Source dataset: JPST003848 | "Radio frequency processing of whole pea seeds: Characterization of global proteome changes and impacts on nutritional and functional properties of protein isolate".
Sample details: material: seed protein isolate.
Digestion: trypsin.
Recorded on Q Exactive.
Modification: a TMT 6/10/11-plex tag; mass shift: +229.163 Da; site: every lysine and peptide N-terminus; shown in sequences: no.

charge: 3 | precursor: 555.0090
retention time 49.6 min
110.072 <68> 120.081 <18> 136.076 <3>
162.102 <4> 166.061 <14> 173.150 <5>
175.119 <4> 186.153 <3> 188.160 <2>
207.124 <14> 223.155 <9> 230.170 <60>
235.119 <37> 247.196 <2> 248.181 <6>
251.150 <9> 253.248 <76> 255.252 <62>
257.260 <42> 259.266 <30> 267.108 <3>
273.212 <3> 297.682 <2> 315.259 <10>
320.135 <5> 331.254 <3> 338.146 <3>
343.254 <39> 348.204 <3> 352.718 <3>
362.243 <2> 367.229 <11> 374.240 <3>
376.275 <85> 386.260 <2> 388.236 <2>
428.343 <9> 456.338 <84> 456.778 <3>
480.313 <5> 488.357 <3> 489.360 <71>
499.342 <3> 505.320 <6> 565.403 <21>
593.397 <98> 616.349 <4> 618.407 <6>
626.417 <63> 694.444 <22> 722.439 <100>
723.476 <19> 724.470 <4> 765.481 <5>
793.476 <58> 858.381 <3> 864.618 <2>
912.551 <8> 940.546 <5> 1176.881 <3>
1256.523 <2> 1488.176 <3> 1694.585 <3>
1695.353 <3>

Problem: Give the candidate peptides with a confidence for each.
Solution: LIHEAFPHIK [0.99]

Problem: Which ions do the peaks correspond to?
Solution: 110.072 is Imm-H, 120.081 is Imm-F, 207.124 is int. PH-CO, 223.155 is int. IH-CO, 230.170 is cleaved tag, 235.119 is int. PH, 251.150 is int. IH, 267.108 is int. HE, 315.259 is a1, 320.135 is int. HEA-H2O, 338.146 is int. HEA, 343.254 is b1, 348.204 is int. PHI, 352.718 is b4-H2O++, 362.243 is y4++, 376.275 is y1, 388.236 is b5-H2O++, 428.343 is a2, 456.338 is b2, 489.360 is y2, 565.403 is a3, 593.397 is b3, 626.417 is y3, 694.444 is a4, 722.439 is b4, 723.476 is y4, 765.481 is a5, 793.476 is b5, 912.551 is a6, 940.546 is b6

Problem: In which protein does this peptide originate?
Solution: (+)-6a-hydroxymaackiain 3-O-methyltransferase 1 (HMM1, O24305, Pisum sativum), residues 212 to 221 (not unique: other genes encoding it, 3).

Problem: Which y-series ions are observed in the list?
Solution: y1, y2, y3 and y4.

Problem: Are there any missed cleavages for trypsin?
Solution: None present.

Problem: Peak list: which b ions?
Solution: b1, b2, b3, b4, b5 and b6.